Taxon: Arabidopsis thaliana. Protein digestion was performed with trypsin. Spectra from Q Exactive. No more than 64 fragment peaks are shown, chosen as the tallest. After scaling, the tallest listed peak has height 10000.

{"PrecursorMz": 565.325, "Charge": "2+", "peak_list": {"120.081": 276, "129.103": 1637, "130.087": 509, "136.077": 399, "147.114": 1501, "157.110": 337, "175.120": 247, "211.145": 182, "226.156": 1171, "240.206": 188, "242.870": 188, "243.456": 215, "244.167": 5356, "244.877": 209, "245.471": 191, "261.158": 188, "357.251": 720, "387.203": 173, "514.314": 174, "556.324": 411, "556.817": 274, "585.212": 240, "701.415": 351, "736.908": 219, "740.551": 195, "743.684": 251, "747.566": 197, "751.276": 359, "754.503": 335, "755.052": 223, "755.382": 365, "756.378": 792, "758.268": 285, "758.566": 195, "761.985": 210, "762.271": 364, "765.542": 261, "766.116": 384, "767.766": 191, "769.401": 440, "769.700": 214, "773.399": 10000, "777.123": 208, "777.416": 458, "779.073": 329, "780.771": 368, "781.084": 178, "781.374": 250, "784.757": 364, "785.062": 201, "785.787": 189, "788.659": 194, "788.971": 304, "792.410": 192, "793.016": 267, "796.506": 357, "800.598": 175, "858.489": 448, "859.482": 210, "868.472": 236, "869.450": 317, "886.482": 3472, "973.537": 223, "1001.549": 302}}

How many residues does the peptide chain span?
Residues: 10.

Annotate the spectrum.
[(147.11, "y1 +K"), (244.17, "y2 +P"), (357.25, "y3 +L"), (973.54, "y9"), (514.31, "b4"), (773.40, "b7 +GSD"), (387.20, "b7++"), (886.48, "b8 +L"), (129.10, "y1-H2O"), (130.09, "y1-NH3"), (226.16, "y2-H2O"), (755.38, "b7-H2O"), (756.38, "b7-NH3"), (868.47, "b8-H2O"), (869.45, "b8-NH3"), (858.49, "a8"), (556.32, "precursor-H2O++"), (556.82, "precursor-NH3++"), (211.15, "PL internal"), (120.08, "F immonium")]

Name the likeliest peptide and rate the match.
RPLFGSDLPK (high)

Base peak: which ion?
Assignment for m/z 773.399: b7, i.e. the first 7 residues (RPLFGSD), charge 1+.

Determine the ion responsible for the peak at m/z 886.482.
The signal at m/z 886.482 corresponds to b8, namely the first 8 residues (RPLFGSDL), charge 1+.

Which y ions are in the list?
y1, y2, y3 and y9.

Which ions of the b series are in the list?
b4, b7 and b8.